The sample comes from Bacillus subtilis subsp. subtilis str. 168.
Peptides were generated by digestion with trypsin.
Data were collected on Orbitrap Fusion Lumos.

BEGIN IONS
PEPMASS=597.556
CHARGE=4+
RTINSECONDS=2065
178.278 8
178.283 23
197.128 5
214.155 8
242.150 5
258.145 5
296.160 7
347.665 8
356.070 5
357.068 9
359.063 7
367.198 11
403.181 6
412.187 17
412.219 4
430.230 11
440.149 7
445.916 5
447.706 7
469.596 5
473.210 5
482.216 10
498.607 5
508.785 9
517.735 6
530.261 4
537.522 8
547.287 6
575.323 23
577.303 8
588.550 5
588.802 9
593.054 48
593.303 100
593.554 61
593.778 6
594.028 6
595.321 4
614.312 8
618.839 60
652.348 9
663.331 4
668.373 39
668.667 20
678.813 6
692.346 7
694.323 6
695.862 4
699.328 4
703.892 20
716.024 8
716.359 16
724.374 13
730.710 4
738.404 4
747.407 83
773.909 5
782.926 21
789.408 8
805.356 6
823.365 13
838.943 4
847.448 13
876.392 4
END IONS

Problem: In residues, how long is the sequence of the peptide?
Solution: The peptide is 23 residues long.

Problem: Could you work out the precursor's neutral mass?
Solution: Computed: 2386.195 Da. Method: (m/z − 1.00728) × 4.

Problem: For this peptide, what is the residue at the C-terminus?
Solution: Lysine (K).

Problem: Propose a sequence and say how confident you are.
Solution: {"QLAAYM(+15.99)EASAVSGGHQVLKPADK": "99%"}

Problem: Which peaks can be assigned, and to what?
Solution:
214.16	a2
242.15	b2
258.15	int(SAV)
296.16	b3-NH3
367.20	b4-NH3
412.22	y4-H2O
430.23	y4
440.15	int(YM(+15.99)E)
445.92	y13+++
469.60	y14+++
498.61	y15+++
530.26	b5-NH3
547.29	b5
575.32	y11++
593.05	precursor-H2O++++
593.30	precursor-NH3++++
593.55	precursor-NH3++++ 13C
614.31	y18+++
618.84	y12++
668.37	y13++
668.67	y19+++
692.35	y20+++
694.32	b6
703.89	y14++
716.02	y21+++
716.36	y21+++ 13C
738.40	y15-H2O++
747.41	y15++
782.93	y16++
805.36	b7-H2O
823.37	b7
847.45	y17++
876.39	b8-H2O

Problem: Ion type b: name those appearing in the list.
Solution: b2, b5, b6 and b7.

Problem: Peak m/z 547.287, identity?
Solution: The peak at m/z 547.287 is assigned to b5, which represents the first 5 residues (QLAAY), charge 1+.